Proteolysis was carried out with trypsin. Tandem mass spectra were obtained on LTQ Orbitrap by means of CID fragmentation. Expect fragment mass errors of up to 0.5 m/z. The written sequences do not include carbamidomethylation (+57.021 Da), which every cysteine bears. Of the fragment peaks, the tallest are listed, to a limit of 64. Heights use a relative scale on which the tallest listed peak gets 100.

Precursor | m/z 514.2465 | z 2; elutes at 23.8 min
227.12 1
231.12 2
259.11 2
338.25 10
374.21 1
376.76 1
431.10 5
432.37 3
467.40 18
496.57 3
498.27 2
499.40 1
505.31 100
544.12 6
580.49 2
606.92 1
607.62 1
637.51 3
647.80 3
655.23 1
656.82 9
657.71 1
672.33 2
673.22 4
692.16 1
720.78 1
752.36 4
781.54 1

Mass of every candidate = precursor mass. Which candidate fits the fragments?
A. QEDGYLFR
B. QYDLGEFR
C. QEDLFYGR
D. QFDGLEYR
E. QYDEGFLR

D (QFDGLEYR). Per candidate, the matched b and y ions number 1 for A, 0 for B, 1 for C, 6 for D and 0 for E.

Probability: 99%
Labelled peaks: y2 338.25, y3 467.40, y5 637.51, y6 752.36, b2-17 259.11, precursor-18^2+ 505.31